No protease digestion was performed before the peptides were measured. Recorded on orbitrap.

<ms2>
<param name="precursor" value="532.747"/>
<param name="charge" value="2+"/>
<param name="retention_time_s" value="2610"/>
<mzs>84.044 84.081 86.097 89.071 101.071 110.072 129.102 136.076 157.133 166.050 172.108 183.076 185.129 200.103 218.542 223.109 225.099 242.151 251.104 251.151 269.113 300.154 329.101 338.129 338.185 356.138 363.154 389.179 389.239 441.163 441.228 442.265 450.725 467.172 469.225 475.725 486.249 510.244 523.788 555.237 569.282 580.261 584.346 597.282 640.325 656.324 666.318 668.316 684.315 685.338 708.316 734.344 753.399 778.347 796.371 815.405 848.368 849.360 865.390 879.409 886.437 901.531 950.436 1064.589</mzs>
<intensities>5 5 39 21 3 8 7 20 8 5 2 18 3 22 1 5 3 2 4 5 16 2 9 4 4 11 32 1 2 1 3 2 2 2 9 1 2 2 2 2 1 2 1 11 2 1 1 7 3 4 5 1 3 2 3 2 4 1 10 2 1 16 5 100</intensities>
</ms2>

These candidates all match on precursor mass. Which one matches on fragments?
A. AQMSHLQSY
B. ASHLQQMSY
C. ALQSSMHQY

Option A: AQMSHLQSY. Counting the matched b and y ions gives 7 for A, 2 for B and 1 for C.

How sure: 99%
Ion assignments: 269.113 (y2); 734.344 (y6); 865.390 (y7); 200.103 (b2); 555.237 (b5); 668.316 (b6); 796.371 (b7); 251.104 (y2-H2O); 848.368 (y7-NH3); 183.076 (b2-NH3); 172.108 (a2); 640.325 (a6); 338.129 (int(MSH-H2O)); 338.185 (int(SHL)); 356.138 (int(MSH)); 469.225 (int(MSHL)); 84.044 (imm(Q-NH3)); 86.097 (imm(L/I)); 101.071 (imm(Q)); 110.072 (imm(H)); 136.076 (imm(Y))